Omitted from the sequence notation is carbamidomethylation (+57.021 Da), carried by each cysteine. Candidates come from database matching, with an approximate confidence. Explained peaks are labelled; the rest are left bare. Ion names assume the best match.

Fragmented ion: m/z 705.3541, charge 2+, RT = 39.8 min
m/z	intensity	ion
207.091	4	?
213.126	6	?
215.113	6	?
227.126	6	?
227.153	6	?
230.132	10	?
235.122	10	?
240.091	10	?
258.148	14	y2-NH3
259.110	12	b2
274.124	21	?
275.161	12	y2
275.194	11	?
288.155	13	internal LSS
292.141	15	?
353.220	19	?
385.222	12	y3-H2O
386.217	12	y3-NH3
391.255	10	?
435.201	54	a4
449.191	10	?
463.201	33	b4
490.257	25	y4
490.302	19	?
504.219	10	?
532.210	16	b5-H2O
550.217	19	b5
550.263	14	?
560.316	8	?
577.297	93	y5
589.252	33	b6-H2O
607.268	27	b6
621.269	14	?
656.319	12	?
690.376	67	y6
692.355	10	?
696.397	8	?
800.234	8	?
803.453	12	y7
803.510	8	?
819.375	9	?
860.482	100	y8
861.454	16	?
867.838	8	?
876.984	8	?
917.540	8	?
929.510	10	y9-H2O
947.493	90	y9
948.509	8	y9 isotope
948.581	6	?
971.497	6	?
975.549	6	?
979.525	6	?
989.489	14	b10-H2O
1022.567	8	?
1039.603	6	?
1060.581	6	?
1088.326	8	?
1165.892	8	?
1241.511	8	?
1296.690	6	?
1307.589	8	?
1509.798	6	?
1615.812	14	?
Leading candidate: [-17.0265]-QFGFSGLLSSQQK
Chance of being right: 99%
Elemental formula: C64H96N16O20 | Mass error: -3.6 ppm | Bonds covered: 8 of 12 | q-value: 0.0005 | Protein match: Pectin acetylesterase (COLO4_16728, A0A1R3JFX7) | Organism: Corchorus olitorius | Observed mass: 1408.694 Da | Stretches of unproven order: Q1-F2, G3-F4, S10-Q11, Q12-K13

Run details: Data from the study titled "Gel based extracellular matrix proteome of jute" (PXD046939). The biological material was derived from Corchorus olitorius. The study builds a reference extracellular matrix (cell wall) proteome of jute seedlings, the stem-rot-susceptible cultivar O-4. The ECM fraction was purified by mechanical disruption and CaCl2 extraction, checked for purity against crude extract and supernatants on 1-D gels, and gel bands of the enriched fraction were identified by LC-MS/MS in three biological replicates. The sample: strain: O-4; material: seedling. The proteins were cleaved with trypsin. Mass spectrometer: TripleTOF 6600.